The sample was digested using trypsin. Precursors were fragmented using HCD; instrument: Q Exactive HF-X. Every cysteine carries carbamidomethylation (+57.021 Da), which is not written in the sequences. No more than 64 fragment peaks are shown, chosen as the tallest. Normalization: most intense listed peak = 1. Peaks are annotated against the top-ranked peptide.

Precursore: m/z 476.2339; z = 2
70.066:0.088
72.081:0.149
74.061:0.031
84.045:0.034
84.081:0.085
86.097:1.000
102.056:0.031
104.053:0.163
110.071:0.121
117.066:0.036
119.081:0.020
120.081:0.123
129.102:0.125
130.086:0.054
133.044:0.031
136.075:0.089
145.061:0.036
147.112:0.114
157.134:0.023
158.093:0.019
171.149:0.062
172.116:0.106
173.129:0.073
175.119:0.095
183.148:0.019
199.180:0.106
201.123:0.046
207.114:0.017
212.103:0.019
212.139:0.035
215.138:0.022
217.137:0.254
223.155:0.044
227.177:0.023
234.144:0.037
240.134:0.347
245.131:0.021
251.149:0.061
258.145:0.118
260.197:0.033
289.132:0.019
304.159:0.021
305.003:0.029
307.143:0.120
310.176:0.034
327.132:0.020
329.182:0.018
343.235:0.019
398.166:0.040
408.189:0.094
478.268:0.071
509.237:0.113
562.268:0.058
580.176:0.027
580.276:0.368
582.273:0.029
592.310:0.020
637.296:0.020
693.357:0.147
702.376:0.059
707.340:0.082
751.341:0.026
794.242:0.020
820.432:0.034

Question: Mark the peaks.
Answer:
  86.097 imm. L/I
  217.137 a(2)
  104.053 imm. M
  129.102 y(1)-H2O
  147.112 y(1)
  136.075 imm. Y
  70.066 imm. P
  84.081 imm. K-NH3
  707.340 y(6)
  478.268 y(4)
  130.086 y(1)-NH3
  398.166 internal DNPA
  310.176 y(2)
  820.432 y(7)
  245.131 b(2)
  327.132 internal DNP
  592.310 y(5)

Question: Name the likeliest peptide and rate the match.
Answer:
- MIDNPAYK - high, 99%

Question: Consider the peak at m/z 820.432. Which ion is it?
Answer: Identity of m/z 820.432: y(7) - the last 7 residues (IDNPAYK), charge 1+.

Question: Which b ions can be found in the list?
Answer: b2.

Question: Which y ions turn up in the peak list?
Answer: y1, y2, y4, y5, y6 and y7.